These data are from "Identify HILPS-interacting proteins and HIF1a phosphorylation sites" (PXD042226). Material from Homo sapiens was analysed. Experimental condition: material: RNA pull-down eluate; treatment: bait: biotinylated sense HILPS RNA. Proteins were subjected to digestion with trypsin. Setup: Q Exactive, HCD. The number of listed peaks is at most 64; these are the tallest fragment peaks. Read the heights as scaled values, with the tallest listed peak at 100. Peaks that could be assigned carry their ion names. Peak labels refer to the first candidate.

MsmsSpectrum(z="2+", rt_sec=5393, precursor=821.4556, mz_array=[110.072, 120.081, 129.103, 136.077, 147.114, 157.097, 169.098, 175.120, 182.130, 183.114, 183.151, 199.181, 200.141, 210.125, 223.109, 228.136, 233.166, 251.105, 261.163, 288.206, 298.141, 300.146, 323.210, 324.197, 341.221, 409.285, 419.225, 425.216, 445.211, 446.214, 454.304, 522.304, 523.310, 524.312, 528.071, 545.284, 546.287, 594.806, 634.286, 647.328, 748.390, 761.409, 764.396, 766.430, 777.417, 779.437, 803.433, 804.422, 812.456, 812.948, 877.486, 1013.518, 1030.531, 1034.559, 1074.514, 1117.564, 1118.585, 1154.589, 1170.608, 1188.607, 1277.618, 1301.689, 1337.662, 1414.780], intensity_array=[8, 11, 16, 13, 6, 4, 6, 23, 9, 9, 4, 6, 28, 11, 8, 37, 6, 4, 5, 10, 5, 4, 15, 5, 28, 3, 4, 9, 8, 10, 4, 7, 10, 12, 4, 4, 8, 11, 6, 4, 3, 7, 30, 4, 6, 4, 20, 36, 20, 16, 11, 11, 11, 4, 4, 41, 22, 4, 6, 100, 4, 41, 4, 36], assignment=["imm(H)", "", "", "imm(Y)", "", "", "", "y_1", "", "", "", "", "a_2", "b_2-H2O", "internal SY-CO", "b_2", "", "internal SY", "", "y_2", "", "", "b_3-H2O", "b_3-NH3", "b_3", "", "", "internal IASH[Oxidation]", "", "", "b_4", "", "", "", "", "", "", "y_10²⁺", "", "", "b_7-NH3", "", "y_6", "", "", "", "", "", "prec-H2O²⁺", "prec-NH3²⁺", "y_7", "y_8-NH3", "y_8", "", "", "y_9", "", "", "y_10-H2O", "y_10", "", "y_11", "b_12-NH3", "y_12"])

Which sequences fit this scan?
#1 QVLIASH[Oxidation]LPSYELR | 90%

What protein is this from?
Acetyl-CoA carboxylase 1 (ACACA, Q13085), residues 1083 to 1096.

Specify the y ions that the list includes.
y1, y2, y6, y7, y8, y9, y10, y11 and y12.

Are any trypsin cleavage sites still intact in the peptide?
None.